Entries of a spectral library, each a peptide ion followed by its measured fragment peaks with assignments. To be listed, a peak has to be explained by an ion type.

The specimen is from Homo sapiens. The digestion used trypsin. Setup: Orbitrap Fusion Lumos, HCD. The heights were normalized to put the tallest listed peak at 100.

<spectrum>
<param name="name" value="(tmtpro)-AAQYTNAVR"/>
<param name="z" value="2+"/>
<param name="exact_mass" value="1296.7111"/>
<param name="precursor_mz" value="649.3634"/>
<mz_array>136.076 175.119 257.161 348.257 376.252 442.241 447.290 575.348 640.358 640.852 723.379 738.412 839.459 851.437 922.474 953.502 1024.538</mz_array>
<intensity_array>18 100 15 16 43 16 27 71 19 17 18 40 23 23 65 32 51</intensity_array>
<ion>"imm. Y" "y1" "y2-NH3" "a1" "b1" "y4-NH3" "b2" "b3" "precursor-H2O++" "precursor-NH3++" "y6" "b4" "b5" "y7" "y8" "b6" "b7"</ion>
</spectrum>
Match confidence: almost certain, 99%

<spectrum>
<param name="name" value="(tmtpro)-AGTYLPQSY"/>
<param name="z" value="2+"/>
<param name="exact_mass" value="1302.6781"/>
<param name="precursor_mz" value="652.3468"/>
<mz_array>136.076 182.081 198.124 216.098 226.119 269.113 295.140 305.215 313.151 376.252 379.161 397.172 433.274 476.214 477.198 494.225 506.327 516.311 534.322 669.390 679.374 697.385 782.474 810.469 1035.580</mz_array>
<intensity_array>9 12 13 3 64 10 5 3 22 11 7 4 4 6 11 24 4 6 32 23 13 100 20 74 3</intensity_array>
<ion>"imm. Y" "y1" "int. PQ-CO" "int. QS" "int. PQ" "y2" "int. PQS-H2O" "intact tag" "int. PQS" "b1" "y3-H2O" "y3" "b2" "y4-H2O" "y4-NH3" "y4" "a3" "b3-H2O" "b3" "a4" "b4-H2O" "b4" "a5" "b5" "b7"</ion>
</spectrum>
Match confidence: almost certain, 99%

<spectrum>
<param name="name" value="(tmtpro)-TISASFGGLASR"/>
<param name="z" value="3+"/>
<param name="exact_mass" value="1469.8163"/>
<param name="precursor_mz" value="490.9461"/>
<mz_array>120.081 175.119 333.188 406.262 503.294 519.346 560.315 588.368 606.378 677.416 707.383 746.437 764.448 794.415</mz_array>
<intensity_array>89 13 18 33 29 34 100 27 31 25 30 27 20 17</intensity_array>
<ion>"imm. F" "y1" "y3" "b1" "y5" "b2" "y6" "b3-H2O" "b3" "b4" "y7" "b5-H2O" "b5" "y8"</ion>
</spectrum>
Match confidence: almost certain, 99%